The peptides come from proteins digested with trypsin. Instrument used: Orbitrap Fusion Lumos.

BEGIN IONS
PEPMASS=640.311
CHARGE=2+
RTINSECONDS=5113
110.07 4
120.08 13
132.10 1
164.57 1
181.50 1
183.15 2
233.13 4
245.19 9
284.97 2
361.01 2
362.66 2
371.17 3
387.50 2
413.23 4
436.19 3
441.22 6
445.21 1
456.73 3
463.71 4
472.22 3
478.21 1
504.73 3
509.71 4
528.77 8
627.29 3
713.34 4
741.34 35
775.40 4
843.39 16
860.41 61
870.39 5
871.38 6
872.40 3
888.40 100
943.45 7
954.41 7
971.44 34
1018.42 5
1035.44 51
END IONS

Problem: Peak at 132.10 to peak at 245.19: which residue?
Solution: They sit 113.09 apart, and that matches leucine or isoleucine (L/I) (residue mass 113.08).

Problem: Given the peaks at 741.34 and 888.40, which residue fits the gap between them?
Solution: They sit 147.06 apart, and that matches phenylalanine (F) (residue mass 147.07).

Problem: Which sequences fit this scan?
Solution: FGVHGENFM[Oxidation]IL (confidence 99%)

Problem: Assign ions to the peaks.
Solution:
110.07 immonium H
120.08 immonium F
132.10 y1
245.19 y2
362.66 b7-NH3++
371.17 b7++
436.19 b8-NH3++
441.22 b4
509.71 b9-NH3++
627.29 b6
713.34 a7
741.34 b7
775.40 y7-CH4SO
860.41 a8
870.39 b8-H2O
871.38 b8-NH3
888.40 b8
971.44 b9-CH4SO
1018.42 b9-NH3
1035.44 b9

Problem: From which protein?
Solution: Small ribosomal subunit protein uS4 (rpsD, P66562), residues 79 to 89.

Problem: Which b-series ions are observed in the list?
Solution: b4, b6, b7, b8 and b9.